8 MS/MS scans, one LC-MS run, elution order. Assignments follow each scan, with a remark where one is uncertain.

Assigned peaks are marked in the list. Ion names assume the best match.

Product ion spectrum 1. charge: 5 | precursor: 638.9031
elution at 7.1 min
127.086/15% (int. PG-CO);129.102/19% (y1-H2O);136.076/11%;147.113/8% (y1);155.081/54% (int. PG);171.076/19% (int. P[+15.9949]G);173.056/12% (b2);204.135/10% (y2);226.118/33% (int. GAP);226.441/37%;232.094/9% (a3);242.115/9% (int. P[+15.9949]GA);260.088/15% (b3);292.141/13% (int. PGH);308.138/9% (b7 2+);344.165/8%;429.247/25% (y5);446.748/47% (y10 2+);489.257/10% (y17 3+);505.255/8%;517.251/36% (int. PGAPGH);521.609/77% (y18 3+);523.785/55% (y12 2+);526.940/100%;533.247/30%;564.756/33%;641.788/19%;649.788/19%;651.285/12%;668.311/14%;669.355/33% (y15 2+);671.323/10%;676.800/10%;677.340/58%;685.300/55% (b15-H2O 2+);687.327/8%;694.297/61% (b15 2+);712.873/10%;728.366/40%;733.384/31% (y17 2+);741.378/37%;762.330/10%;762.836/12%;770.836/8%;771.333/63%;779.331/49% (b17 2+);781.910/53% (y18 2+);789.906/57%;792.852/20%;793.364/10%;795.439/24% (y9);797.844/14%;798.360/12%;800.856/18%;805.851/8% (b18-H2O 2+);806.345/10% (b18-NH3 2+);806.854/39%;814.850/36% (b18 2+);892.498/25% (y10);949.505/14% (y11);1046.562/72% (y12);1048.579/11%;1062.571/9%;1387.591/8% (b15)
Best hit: DGSP[+15.9949]GGKGDRGENGSP[+15.9949]GAPGAPGHPGPP[+15.9949]GPVGPAGK
Estimated confidence: 15%
Also possible: DGSP[+15.9949]GGKGDRGENGSPGAP[+15.9949]GAPGHPGPP[+15.9949]GPVGPAGK 15%; DGSP[+15.9949]GGKGDRGENGSPGAPGAP[+15.9949]GHPGPP[+15.9949]GPVGPAGK 5%

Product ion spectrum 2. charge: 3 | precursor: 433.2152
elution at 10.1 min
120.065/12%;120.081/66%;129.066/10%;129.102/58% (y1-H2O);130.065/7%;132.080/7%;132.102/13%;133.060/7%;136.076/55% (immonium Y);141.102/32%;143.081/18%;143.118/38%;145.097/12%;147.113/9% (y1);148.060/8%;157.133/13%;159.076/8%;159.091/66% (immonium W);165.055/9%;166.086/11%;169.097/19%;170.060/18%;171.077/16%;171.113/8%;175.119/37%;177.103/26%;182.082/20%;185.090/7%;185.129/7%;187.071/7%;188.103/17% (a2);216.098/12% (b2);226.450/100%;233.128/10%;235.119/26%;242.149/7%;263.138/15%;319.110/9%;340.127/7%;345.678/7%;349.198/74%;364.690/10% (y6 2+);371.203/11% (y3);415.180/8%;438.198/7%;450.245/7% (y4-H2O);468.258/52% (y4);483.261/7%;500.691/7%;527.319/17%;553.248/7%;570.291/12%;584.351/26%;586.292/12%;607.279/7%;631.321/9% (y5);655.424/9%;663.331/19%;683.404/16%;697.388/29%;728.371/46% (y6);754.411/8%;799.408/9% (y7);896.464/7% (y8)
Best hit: NTWPAPYPHSK
Estimated confidence: 99%
Also possible: none
Precursor mass error: -1.0 ppm; Intensity explained: 29%

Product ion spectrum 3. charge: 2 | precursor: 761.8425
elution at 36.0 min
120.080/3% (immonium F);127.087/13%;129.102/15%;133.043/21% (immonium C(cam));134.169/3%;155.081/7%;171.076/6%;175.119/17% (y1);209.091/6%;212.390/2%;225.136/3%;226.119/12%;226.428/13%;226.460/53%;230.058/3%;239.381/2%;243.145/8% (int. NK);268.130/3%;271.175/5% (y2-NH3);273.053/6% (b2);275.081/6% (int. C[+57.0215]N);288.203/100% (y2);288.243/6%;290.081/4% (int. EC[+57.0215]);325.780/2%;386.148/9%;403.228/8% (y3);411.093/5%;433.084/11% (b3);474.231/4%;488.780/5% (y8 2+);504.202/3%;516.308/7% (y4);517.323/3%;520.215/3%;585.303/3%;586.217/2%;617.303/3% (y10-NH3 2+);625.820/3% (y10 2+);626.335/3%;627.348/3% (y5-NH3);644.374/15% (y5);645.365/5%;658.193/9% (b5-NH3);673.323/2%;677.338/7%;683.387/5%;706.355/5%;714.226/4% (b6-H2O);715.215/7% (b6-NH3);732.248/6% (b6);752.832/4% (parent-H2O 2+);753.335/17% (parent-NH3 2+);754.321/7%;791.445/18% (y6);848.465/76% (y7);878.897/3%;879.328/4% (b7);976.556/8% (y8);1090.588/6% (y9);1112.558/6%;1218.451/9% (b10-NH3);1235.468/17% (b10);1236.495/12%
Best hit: C[+39.9949]EC[+57.0215]NKGFQLDLR
Estimated confidence: 75%
Also possible: none

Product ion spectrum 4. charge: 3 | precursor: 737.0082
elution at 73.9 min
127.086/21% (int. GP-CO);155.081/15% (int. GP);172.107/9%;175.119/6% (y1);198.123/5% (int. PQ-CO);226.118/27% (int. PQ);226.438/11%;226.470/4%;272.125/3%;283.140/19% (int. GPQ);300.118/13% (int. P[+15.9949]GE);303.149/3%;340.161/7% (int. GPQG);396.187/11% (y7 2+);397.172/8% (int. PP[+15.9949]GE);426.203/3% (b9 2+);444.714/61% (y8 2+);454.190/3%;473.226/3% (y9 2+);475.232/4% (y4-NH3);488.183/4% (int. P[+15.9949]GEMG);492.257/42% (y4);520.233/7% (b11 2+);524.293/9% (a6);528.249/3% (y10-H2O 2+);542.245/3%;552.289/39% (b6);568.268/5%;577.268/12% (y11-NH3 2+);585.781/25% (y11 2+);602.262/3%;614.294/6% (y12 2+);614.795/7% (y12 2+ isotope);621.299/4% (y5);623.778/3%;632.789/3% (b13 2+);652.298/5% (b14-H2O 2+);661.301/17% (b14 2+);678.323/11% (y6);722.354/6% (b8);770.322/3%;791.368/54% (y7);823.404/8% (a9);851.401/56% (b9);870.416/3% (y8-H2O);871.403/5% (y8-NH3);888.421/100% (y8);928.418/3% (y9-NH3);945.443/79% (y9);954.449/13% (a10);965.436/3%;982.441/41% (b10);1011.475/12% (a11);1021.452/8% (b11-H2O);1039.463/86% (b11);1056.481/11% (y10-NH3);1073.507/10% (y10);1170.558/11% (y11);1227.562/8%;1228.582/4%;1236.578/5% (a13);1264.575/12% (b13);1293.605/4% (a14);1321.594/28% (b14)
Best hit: RGPP[+15.9949]GAP[+15.9949]GEMGPQGPP[+15.9949]GEP[+15.9949]GFR
Estimated confidence: 70%
Also possible: none

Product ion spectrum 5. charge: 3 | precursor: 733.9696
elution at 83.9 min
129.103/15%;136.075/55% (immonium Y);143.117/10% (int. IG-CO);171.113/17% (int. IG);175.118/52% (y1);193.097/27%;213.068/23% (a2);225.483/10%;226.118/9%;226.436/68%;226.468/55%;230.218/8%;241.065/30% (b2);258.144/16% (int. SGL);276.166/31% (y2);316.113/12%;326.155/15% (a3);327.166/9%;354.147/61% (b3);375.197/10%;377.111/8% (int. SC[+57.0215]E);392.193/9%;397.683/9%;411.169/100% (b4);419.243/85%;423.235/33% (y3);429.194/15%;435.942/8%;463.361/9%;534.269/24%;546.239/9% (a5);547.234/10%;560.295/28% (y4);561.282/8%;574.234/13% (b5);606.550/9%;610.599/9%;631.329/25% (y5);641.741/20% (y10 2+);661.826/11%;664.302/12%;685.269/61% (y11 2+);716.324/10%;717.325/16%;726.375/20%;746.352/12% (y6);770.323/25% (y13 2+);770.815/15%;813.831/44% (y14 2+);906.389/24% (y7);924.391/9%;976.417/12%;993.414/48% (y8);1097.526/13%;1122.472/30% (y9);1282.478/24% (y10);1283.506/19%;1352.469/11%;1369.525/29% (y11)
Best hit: C[+39.9949]PIGYSGLSC[+57.0215]ESC[+57.0215]DAHFTR
Estimated confidence: 75%
Also possible: none

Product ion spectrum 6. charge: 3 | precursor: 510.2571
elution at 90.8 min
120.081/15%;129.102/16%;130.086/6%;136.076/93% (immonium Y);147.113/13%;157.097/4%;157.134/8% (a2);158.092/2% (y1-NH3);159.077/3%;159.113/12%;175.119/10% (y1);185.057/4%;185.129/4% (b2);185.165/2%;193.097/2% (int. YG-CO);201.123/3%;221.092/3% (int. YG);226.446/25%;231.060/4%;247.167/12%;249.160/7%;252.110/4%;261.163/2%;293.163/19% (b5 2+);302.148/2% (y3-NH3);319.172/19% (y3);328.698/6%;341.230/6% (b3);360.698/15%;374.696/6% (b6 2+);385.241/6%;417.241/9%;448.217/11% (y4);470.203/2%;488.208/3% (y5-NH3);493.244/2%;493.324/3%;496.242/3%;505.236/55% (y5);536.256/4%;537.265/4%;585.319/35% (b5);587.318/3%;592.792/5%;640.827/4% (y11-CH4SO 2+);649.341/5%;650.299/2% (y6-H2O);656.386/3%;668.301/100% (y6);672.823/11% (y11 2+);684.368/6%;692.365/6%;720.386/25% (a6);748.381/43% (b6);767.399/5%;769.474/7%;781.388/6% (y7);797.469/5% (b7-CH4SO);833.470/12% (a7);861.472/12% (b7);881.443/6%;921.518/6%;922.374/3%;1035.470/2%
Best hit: ALRPM[+15.9949]YIYGEGSR
Estimated confidence: 55%
Also possible: ALRP[+15.9949]MYIYGEGSR 45%

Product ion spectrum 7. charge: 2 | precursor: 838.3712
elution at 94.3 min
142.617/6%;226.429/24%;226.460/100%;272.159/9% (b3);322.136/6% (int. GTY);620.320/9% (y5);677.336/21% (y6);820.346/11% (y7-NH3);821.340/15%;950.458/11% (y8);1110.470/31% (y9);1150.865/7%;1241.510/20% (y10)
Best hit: IGTYMC[+57.0215]IC[+57.0215]GPGYQR
Estimated confidence: 90%
Also possible: none
Precursor mass error: -2.3 ppm; Intensity explained: 44%

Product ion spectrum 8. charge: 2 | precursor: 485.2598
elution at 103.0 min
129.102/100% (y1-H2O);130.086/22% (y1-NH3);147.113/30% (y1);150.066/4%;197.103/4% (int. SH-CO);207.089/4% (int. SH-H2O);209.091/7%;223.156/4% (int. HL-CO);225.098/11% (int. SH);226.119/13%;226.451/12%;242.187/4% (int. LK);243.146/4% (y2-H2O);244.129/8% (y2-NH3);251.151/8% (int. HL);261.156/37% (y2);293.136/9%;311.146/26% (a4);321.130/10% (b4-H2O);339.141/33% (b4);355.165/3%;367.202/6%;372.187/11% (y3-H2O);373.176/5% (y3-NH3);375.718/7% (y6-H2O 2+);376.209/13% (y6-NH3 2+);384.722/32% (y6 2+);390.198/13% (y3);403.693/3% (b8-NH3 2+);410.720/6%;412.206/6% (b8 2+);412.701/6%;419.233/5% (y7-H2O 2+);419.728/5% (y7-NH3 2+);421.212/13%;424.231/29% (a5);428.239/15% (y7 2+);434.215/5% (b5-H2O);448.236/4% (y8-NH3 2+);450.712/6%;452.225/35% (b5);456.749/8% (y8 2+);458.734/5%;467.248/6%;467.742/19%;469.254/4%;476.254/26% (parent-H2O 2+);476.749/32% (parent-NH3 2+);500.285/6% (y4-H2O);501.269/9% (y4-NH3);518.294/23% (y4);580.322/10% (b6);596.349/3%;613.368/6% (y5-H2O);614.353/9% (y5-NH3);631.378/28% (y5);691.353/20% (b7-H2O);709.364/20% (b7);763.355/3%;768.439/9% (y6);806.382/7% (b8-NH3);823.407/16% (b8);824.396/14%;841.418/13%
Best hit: GGSHLKENK
Estimated confidence: 99%
Also possible: none
Precursor mass error: +1.1 ppm; Intensity explained: 83%

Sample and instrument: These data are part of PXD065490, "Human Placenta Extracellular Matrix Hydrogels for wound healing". The origin of the sample is Homo sapiens. Placental ECM proteins extracted, trypsin digested, C18 desalted; label-free reverse-phase nanoLC (Vanquish Neo) on Orbitrap Exploris 480 with FAIMS Pro. Recorded for this sample: material: decellularized placental extracellular matrix. enzyme=trypsin. MS used: Orbitrap Exploris 480.